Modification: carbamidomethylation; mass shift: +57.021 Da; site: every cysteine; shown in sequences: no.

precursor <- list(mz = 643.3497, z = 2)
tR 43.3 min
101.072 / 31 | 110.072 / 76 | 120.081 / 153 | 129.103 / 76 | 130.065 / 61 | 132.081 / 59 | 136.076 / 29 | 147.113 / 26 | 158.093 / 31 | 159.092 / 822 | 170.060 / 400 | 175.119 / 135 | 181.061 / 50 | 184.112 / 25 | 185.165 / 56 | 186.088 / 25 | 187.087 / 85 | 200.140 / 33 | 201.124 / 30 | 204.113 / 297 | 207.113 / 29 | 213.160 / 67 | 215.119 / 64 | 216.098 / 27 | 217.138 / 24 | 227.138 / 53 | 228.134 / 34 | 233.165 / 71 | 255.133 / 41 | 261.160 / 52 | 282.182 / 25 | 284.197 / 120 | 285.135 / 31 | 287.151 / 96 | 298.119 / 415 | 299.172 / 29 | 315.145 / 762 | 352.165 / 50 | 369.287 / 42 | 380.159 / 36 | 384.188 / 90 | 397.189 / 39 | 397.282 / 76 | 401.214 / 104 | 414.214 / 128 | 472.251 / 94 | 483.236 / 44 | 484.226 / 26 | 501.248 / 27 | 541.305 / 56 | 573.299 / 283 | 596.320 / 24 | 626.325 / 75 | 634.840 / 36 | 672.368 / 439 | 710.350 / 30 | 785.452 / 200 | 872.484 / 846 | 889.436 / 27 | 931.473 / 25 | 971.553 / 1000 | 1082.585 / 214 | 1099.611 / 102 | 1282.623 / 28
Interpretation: WQVSIVTAPER (99%)
Monoisotopic mass: 1284.6826 Da | Precursor mass error: +1.7 ppm | Explained intensity: 73% | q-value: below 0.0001 | Protein: Nucleotidyl transferase AbiEii/AbiGii toxin family protein (GPY51_09590, A0A6L9JJY6) | Neutral mass: 1284.685 Da
Peak labels:
971.553  y(9)
872.484  y(8)
159.092  Imm-W
315.145  b(2)
672.368  y(6)
298.119  b(2)-NH3
573.299  y(5)
1082.585  y(10)-NH3
785.452  y(7)
175.119  y(1)
414.214  b(3)
401.214  y(3)
1099.611  y(10)
287.151  y(5)++
472.251  y(4)
384.188  y(3)-NH3
213.160  internal-IV
185.165  internal-IV-CO
541.305  y(10)-H2O++
483.236  b(4)-H2O
397.189  b(3)-NH3
634.840  prec-NH3++
228.134  internal-QV
200.140  internal-QV-CO
158.093  y(1)-NH3
101.072  Imm-Q
201.124  internal-SI
501.248  b(4)
596.320  b(5)-H2O

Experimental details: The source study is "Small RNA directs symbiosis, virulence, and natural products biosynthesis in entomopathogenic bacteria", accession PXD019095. Biological source: Photorhabdus laumondii. Proteins were proteolysed with trypsin. Which instrument? Q Exactive.